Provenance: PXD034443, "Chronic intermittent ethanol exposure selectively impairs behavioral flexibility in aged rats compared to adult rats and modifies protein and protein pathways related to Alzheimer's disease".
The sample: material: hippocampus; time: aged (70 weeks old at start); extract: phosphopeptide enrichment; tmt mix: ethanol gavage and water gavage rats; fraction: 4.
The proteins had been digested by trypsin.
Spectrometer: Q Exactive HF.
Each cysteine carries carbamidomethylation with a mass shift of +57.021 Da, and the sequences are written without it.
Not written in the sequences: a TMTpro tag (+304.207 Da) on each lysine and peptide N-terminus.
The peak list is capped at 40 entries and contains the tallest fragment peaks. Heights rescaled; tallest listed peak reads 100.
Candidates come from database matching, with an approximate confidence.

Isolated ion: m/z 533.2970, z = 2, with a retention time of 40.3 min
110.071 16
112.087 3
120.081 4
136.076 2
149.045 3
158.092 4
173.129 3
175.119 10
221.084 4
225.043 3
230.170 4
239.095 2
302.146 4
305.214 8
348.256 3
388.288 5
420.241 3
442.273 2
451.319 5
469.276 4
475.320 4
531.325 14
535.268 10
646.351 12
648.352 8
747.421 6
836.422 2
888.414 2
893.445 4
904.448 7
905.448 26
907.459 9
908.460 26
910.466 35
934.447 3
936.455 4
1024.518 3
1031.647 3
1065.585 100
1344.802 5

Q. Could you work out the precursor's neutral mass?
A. 1064.579 Da [(m/z − 1.00728) × 2].

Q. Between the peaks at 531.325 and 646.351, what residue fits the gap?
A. The gap amounts to 115.026; the matching residue is aspartate (D) at residue mass 115.027.

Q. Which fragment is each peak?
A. 112.087 [imm. R-NH3]; 158.092 [y1-NH3]; 175.119 [y1]; 302.146 [y3-NH3]; 305.214 [intact tag]; 420.241 [b1]; 531.325 [y5]; 535.268 [b2]; 646.351 [y6]; 648.352 [b3]; 747.421 [b4]; 1065.585 [prec]

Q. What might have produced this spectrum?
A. DDIVSGR
P(correct): 0.99
Other candidates: none found

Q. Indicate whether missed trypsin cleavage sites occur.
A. There are none.

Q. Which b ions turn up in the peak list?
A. b1, b2, b3 and b4.